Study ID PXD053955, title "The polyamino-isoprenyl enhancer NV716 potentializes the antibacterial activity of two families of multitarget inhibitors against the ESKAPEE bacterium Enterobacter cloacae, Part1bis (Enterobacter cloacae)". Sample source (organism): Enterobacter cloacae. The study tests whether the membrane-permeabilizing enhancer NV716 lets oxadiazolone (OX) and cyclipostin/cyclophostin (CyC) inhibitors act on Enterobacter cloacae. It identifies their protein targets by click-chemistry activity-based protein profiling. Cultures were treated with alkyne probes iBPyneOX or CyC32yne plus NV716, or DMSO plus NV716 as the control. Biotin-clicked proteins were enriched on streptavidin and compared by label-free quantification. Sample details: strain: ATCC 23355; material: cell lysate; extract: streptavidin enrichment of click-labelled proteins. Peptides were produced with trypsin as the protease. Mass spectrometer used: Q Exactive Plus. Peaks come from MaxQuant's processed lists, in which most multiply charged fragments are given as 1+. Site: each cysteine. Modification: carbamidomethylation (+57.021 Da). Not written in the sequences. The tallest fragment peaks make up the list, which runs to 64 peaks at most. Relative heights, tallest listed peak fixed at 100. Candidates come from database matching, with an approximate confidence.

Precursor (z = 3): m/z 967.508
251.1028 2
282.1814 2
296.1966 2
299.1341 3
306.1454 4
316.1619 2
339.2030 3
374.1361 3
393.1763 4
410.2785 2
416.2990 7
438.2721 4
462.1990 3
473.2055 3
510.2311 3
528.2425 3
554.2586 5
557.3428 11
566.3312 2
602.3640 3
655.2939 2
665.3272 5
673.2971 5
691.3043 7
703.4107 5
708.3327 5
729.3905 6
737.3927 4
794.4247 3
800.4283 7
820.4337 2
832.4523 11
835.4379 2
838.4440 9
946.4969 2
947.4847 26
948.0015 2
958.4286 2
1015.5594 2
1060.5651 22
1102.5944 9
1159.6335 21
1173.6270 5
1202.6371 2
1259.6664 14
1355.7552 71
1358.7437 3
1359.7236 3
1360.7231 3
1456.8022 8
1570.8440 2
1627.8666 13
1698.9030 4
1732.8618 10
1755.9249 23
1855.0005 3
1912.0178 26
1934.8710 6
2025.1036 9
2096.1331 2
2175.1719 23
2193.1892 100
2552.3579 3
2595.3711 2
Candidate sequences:
#1 AAYSSGK[+43.0058]PAIGVGAGNTPVVIDETADIKR | 90%
Calculated mass: 2899.5039 Da | Cleavages seen: 20 of 28 | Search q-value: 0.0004 | Precursor neutral mass: 2899.502 Da
Ion assignments:
416.2990 y3
602.3640 y5
703.4107 y6
832.4523 y7
947.4847 y8
1060.5651 y9
1159.6335 y10
1355.7552 y12
1456.8022 y13
1570.8440 y14
1627.8666 y15
1698.9030 y16
1755.9249 y17
1855.0005 y18
1912.0178 y19
2025.1036 y20
2096.1331 y21
2193.1892 y22
2595.3711 y26
306.1454 b3
393.1763 b4
708.3327 b7
948.0015 y19-NH3^2+
2175.1719 y22-H2O
462.1990 b5-H2O
691.3043 b7-NH3
251.1028 int. YS
282.1814 int. PAI
296.1966 int. PVV
316.1619 int. SGK[+43.0058]
339.2030 int. PAIG
438.2721 int. PAIGV